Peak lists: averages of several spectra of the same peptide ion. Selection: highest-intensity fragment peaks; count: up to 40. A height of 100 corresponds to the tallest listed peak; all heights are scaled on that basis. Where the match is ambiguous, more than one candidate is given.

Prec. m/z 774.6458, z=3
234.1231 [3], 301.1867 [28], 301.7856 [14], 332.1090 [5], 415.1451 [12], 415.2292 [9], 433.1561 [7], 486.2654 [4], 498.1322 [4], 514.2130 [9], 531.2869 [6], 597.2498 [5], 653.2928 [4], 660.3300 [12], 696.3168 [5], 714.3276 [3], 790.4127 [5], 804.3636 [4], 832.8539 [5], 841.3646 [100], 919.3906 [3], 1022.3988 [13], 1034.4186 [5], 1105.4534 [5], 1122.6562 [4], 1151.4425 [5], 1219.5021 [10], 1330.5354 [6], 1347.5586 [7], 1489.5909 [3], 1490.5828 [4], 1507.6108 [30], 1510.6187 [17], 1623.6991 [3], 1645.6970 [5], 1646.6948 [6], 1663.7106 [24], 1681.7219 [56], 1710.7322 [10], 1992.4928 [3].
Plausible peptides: {"SDETVS(ph)LYQNADDC(cam)SAANPGK": 0.65, "SDET(ph)VSLYQNADDC(cam)SAANPGK": 0.20, "SDETVSLY(ph)QNADDC(cam)SAANPGK": 0.10, "S(ph)DETVSLYQNADDC(cam)SAANPGK": 0.05}
Same sequence; the site is what is uncertain.
Protein match: UPF0441 protein YgiB (ygiB, P0ADT2) | Taxon: Escherichia coli
Peaks accounted for (best match): 301.1867 y3; 332.1090 b3; 415.1451 b4-H2O; 415.2292 y4; 433.1561 b4; 486.2654 y5; 514.2130 b5-H2O; 714.3276 b7-H3PO4; 804.3636 y8; 919.3906 y9; 1034.4186 y10; 1105.4534 y11; 1219.5021 y12; 1330.5354 y13-NH3; 1347.5586 y13; 1510.6187 y14; 1623.6991 y15

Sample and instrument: The sample originates from Escherichia coli. MS/MS fragmentation: HCD.